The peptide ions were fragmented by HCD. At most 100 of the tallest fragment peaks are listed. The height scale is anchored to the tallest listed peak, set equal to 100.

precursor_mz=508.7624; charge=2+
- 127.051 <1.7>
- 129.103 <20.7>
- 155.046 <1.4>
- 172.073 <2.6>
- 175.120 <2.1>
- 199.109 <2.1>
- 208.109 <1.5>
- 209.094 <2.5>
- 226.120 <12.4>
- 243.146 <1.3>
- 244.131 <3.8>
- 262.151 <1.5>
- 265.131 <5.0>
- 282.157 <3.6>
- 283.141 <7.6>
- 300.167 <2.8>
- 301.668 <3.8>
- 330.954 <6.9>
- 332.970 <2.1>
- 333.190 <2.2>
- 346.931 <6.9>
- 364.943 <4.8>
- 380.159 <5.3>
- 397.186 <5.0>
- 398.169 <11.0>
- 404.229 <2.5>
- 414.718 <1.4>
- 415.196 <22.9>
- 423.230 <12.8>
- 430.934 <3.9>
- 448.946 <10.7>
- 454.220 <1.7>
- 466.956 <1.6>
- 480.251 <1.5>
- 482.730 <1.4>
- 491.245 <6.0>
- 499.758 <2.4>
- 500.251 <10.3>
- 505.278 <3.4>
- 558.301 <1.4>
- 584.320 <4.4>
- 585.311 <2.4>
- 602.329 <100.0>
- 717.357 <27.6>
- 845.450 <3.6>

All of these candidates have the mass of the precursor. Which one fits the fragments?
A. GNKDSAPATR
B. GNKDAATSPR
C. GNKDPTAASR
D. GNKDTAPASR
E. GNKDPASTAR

The answer is C.

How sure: 99%
Assigned peaks: y6 (602.329); y7 (717.357); b4 (415.196); y8^2+ (423.230); b4-17 (398.169); precursor-17^2+ (500.251); b3-17 (283.141); b4-18 (397.186); y6-18 (584.320); y6^2+ (301.668); internal KD (244.131); b3-18 (282.157); y8 (845.450); y5 (505.278); b3 (300.167); b2 (172.073); y4 (404.229); precursor-18^2+ (499.758); y3 (333.190); y1 (175.120); internal PT (199.109); y9^2+ (480.251); y2 (262.151); y8-17^2+ (414.718); b2-17 (155.046); internal NK (243.146)